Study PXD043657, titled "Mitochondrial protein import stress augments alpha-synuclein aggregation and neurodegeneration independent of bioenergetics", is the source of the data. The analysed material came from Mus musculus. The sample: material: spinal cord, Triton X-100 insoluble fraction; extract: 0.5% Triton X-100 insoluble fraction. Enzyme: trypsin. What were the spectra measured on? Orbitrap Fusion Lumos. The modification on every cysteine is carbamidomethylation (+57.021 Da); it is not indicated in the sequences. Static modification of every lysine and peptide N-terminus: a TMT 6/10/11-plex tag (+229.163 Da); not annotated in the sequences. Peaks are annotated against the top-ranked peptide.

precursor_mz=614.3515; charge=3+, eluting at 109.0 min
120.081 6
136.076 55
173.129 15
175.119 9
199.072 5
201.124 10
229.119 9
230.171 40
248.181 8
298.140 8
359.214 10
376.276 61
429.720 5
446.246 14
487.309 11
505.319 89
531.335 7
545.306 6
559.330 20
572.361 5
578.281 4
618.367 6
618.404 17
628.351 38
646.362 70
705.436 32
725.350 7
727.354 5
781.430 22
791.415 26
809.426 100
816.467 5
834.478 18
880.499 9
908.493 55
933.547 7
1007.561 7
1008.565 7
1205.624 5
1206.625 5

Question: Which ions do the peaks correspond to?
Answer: 376.276 (y1 +K), 505.319 (y2 +E), 618.404 (y3 +I), 705.436 (y4 +S), 834.478 (y5 +E), 933.547 (y6 +V), 359.214 (b1 +E), 446.246 (b2 +S), 559.330 (b3 +L), 646.362 (b4 +S), 809.426 (b5 +Y), 908.493 (b6 +V), 1007.561 (b7 +V), 487.309 (y2-H2O), 816.467 (y5-H2O), 628.351 (b4-H2O), 791.415 (b5-H2O), 1205.624 (b9-H2O), 531.335 (a3), 618.367 (a4), 781.430 (a5), 880.499 (a6), 173.129 (int SL-CO), 201.124 (int SL), 229.119 (int VE), 136.076 (immonium Y), 230.171 (intact tag), 1008.565 (b7 isotope), 1206.625 (b9-H2O isotope)

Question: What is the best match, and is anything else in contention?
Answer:
  ESLSYVVESIEK, probability 99%

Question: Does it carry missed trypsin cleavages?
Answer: Count: 0.

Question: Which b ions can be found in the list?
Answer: b1, b2, b3, b4, b5, b6 and b7.

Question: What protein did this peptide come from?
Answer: Rho GTPase-activating protein 35 (Arhgap35, Q91YM2), residues 669 to 680.